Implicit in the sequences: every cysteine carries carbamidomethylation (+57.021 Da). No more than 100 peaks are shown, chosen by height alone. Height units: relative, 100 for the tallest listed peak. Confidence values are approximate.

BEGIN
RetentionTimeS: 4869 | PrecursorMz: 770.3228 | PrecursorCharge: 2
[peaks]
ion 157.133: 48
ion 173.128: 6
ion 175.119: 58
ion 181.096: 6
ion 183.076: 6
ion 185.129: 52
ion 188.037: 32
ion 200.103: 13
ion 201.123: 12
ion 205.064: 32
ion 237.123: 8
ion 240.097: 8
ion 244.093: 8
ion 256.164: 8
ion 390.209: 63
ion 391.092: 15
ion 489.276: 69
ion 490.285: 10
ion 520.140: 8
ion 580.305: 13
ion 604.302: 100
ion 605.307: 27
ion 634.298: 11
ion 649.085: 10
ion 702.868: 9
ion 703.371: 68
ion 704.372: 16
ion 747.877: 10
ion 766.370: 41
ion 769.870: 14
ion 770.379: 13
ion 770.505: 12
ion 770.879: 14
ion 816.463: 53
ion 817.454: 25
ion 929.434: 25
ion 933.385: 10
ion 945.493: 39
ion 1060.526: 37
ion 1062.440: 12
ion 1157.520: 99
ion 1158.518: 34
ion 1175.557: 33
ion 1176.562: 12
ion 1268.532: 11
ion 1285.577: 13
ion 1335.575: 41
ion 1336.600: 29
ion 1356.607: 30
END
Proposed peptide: GM[+15.9949]CDDELVDVTNR (99%)
Modifications: oxidation on M2 | Molecular formula: C59H98N18O26S2 | Calculated monoisotopic mass: 1538.6341 Da | Precursor error: -2.0 ppm | Explained intensity: 51% | Backbone bonds with an ion: 10 of 12 | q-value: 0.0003 | Residues the ladder does not order: G1-M2, T11-N12
Annotated peaks:
  175.119 y1
  390.209 y3
  489.276 y4
  604.302 y5
  703.371 y6
  816.463 y7
  945.493 y8
  1060.526 y9
  1175.557 y10
  1335.575 y11
  205.064 b2
  173.128 int. VT-CO
  201.123 int. VT
  391.092 int. CDD
  605.307 y5 iso1
  704.372 y6 iso1
  1176.562 y10 iso1

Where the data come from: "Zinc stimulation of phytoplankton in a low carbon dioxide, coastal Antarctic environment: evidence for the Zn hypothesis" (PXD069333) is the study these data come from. The sample: organism: marine phytoplankton community (marine metagenome); material: seawater particulate biomass on GFF filter; setting: coastal Antarctic surface ocean, shipboard incubation; treatment: unamended control. Enzyme used for proteolysis: trypsin. Data acquired on Orbitrap Fusion.